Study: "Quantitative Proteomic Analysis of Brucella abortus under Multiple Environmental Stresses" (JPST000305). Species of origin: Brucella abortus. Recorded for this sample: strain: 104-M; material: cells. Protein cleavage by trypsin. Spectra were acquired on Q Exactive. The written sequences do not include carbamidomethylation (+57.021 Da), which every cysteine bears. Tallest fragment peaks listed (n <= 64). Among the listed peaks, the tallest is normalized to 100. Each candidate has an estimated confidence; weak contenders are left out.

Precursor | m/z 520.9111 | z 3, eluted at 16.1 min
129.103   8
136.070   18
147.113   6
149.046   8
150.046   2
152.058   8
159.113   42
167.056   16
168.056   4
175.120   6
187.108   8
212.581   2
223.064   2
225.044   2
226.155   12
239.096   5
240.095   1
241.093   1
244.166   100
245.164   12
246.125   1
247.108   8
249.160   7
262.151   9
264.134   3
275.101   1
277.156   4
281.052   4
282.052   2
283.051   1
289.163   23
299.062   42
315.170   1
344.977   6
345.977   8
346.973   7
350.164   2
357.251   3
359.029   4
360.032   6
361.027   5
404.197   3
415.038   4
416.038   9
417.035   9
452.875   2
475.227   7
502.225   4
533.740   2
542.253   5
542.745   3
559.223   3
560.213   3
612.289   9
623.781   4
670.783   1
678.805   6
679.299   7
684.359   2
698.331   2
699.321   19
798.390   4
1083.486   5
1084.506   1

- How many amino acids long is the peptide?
  14 residues.

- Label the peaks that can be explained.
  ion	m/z
y1 +R	175.120
y2 +N	289.163
y3 +N[+0.9840]	404.197
y4 +A	475.227
y5 +H	612.289
y6 +S	699.321
y6^2+	350.164
y7 +V	798.390
y10 +GNN	1083.486
y10^2+	542.253
y11^2+ +Y	623.781
b2 +SV	187.108
b3 +Q	315.170
y10-17^2+	533.740
y12-18^2+	678.805
y12-17^2+	679.299
a2	159.113

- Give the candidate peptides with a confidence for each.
  SVQYGNNVSHAN[+0.9840]NR 95%

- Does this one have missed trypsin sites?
  Zero.

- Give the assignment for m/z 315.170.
  The ion observed at m/z 315.170 is b3. It represents the first 3 residues (SVQ), charge 1+.

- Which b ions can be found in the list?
  b2 and b3.